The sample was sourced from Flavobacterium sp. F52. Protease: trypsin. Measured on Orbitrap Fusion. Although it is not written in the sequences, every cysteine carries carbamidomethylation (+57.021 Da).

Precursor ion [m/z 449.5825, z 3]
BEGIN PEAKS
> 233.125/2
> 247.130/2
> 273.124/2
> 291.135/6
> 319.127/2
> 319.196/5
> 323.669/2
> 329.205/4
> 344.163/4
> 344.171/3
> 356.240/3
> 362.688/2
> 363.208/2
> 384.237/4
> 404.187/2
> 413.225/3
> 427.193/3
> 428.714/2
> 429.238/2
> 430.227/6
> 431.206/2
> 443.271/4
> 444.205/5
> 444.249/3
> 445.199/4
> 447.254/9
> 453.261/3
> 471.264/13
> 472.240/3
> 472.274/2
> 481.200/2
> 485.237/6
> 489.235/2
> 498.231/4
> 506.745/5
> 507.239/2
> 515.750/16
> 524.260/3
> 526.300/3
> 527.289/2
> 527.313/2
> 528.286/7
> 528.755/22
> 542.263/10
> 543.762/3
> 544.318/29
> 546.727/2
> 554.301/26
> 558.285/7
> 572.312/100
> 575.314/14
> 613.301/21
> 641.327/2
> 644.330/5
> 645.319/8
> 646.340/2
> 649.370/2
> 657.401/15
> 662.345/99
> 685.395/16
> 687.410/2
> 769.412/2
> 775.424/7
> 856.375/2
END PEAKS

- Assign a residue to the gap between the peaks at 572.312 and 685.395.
  Gap 113.083: leucine or isoleucine (L/I), residue mass 113.084.

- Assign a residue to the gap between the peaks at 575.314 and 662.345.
  For a gap of 87.031, the match is serine (S), with residue mass 87.032.

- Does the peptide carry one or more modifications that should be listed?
  No.

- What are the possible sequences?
  IRGGSTISQQTAK [99%]

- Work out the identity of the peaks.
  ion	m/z
y3	319.196
a4	356.240
b4	384.237
y4-NH3	430.227
a5	443.271
internal-SQQT	445.199
y4	447.254
b5	471.264
a6	544.318
b6-H2O	554.301
y5-NH3	558.285
b6	572.312
y5	575.314
y6-H2O	644.330
y6-NH3	645.319
a7	657.401
y6	662.345
b7	685.395
y7	775.424

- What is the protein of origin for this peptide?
  Biosynthetic peptidoglycan transglycosylase (mtgA, A0ABY0M2Q3, Flavobacterium anhuiense), residues 133 to 145 (other genes whose proteins hold it: 1).